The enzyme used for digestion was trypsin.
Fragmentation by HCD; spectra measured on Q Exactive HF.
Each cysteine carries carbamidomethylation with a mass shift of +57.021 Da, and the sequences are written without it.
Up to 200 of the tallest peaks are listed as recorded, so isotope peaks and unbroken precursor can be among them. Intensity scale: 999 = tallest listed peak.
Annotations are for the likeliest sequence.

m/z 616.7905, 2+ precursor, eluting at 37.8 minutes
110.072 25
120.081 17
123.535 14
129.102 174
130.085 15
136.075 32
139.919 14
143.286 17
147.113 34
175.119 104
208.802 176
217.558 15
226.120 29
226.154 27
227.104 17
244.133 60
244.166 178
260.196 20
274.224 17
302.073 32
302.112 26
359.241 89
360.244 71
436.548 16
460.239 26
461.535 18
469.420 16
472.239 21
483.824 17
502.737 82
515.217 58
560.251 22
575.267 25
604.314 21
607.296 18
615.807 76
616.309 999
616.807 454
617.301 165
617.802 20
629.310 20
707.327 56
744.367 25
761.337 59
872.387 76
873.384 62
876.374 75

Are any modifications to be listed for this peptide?
No modification to report.

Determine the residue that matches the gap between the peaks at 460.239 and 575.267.
The gap equals 115.028 and corresponds to aspartate (D), which has a residue mass of 115.027.

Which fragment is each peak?
mz,ion
147.113,y1 +K
244.166,y2 +P
460.239,y4 +SE
575.267,y5 +D
876.374,y7 +DW
502.737,y8++ +K
560.251,y9++ +D
472.239,b4
129.102,y1-H2O
130.085,y1-NH3
226.154,y2-H2O

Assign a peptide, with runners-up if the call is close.
LDKDWDSEPK (confident)

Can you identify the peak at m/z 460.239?
m/z 460.239 represents y4, namely the last 4 residues (SEPK), charge 1+.

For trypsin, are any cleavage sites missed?
Total missed: 1 (after K3).